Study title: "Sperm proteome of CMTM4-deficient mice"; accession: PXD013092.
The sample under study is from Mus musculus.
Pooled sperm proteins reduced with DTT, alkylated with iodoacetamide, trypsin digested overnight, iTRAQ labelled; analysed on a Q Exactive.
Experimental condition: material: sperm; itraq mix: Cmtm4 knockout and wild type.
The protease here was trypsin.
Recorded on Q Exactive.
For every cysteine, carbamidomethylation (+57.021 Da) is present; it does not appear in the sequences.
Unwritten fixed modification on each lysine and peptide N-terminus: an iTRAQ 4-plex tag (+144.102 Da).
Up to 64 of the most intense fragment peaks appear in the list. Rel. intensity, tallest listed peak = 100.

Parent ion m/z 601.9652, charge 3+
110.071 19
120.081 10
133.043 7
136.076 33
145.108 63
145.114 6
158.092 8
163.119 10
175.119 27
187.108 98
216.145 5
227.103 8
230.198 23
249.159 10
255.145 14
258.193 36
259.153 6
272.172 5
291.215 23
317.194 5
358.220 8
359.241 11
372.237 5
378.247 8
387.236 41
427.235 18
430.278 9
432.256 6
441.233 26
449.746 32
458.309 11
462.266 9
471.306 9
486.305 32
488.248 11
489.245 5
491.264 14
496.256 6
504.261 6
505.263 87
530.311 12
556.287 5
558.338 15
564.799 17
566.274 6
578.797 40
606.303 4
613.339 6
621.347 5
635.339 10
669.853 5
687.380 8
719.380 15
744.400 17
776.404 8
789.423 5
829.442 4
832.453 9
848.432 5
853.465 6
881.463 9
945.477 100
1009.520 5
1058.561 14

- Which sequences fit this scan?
  * ATLQEGHQFLCSTPA: very high

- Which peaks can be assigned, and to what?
  y2	187.108
b8^2	505.263
whole tag	145.108
b9^2	578.797
b7^2	441.233
imm. H	110.071
b6	744.400
b4	558.338
imm. F	120.081
b10^2	635.339
b7	881.463
b3	430.278
b5	687.380
imm. C(cam)	133.043
a7	853.465
b8-H2O^2	496.256
b8	1009.520
b2	317.194
b1	216.145

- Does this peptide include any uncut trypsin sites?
  No missed sites.